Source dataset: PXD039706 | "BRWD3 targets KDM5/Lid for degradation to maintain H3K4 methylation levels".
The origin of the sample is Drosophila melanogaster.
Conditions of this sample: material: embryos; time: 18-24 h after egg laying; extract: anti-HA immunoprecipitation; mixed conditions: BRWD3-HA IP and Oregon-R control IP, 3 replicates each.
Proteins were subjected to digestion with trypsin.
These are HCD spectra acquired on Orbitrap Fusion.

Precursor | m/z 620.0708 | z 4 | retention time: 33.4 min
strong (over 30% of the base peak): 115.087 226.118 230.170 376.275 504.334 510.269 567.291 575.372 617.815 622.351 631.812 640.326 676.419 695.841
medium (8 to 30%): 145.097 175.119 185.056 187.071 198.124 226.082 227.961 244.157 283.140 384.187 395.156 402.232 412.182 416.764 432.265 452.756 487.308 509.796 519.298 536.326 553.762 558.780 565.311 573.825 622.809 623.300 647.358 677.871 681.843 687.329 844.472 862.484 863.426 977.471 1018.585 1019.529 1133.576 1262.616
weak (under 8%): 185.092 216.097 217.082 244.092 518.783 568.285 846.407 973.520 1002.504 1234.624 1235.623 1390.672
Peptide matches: {"[TMT6plex]-TTSQTDNEQPQGETAQK[TMT6plex]R": "firm, 99%"}
Modified residues: a TMT 6/10/11-plex tag on the N-terminus and a TMT 6/10/11-plex tag on K17
Calculated mass: 2476.2560 Da
Precursor mass error: -0.7 ppm
Explained intensity: 22%
Cleavages seen: 10 of 17
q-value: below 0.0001
Taxon: Drosophila melanogaster
Observed mass: 2476.254 Da
Interpreted peaks: y1 at 175.119 | intact tag at 230.170 | y5(2+) at 416.764 | b2 at 432.265 | y7(2+) at 509.796 | b3 at 519.298 | y8-NH3(2+) at 565.311 | y8(2+) at 573.825 | y9(2+) at 622.351 | b4 at 647.358 | y10-NH3(2+) at 677.871 | b6-NH3 at 846.407 | b6 at 863.426 | b7 at 977.471 | y7 at 1018.585